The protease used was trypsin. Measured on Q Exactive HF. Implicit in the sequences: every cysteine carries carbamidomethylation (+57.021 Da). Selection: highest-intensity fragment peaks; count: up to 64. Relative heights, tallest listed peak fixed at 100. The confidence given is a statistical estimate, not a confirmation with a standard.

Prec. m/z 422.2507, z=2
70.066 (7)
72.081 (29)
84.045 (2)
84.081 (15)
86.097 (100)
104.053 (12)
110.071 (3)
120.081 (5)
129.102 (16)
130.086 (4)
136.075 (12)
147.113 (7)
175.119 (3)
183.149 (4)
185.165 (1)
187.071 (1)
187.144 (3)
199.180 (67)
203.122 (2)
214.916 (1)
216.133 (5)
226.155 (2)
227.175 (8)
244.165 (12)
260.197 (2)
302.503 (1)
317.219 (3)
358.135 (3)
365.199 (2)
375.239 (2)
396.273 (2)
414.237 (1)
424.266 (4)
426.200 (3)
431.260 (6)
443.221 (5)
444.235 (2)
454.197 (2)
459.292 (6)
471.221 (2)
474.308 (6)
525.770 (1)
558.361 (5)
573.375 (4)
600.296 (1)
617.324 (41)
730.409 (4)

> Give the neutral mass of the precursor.
842.487 Da = 2 × (m/z − 1.00728).

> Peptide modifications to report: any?
No modifications to list.

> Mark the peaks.
y1 +K 147.113, y2 +L 260.197, y3 +G 317.219, y4 +N 431.260, y4^2+ 216.133, y6 +GE 617.324, y7 +I 730.409, b2 +LI 227.175, y1-H2O 129.102, y1-NH3 130.086, y4-NH3 414.237, y6-NH3 600.296, a2 199.180, internal GE 187.071, internal GENG 358.135, E-H2O immonium 84.045, K-NH3 immonium 84.081, L/I immonium 86.097

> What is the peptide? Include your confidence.
- LIGENGLK: 99%

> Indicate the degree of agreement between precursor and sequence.
With a calculated m/z of 422.2504, the error comes to +0.8 ppm.